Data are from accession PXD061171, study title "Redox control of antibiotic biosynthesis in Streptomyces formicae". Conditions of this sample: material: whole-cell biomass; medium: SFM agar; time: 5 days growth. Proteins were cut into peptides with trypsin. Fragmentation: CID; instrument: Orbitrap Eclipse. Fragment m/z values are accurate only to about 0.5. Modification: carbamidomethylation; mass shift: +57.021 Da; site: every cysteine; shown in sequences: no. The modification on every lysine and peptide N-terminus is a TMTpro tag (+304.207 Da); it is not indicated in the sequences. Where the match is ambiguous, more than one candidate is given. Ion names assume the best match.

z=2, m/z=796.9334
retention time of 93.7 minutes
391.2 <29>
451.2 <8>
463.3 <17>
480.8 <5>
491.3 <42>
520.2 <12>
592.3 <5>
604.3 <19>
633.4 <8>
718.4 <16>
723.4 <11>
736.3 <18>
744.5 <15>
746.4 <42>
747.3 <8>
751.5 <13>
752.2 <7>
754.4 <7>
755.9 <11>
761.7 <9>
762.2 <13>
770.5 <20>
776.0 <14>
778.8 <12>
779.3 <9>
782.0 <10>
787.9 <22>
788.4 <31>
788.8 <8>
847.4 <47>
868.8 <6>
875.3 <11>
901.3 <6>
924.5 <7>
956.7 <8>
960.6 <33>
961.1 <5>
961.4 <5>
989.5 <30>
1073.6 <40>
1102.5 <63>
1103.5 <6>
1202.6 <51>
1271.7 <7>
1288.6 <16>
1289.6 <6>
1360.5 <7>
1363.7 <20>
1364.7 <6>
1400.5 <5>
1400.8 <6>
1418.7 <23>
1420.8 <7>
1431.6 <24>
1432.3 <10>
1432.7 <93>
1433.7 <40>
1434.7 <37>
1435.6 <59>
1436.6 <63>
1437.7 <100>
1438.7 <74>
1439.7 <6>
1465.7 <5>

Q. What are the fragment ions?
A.
y3 +SER: 391.2
y4 +E: 520.2
y5 +I: 633.4
y6 +L: 746.4
y7 +E: 875.3
y8 +N: 989.5
y9 +L: 1102.5
b1 +W: 491.3
b2 +L: 604.3
b3 +N: 718.4
b4 +E: 847.4
b5 +L: 960.6
b6 +I: 1073.6
b7 +E: 1202.6
b9 +SE: 1418.7
b8-H2O: 1271.7
b9-H2O: 1400.8
a1: 463.3
p-H2O++: 788.4
y6 isotope: 747.3
y9 isotope: 1103.5

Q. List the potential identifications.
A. WLNELIESER, 99%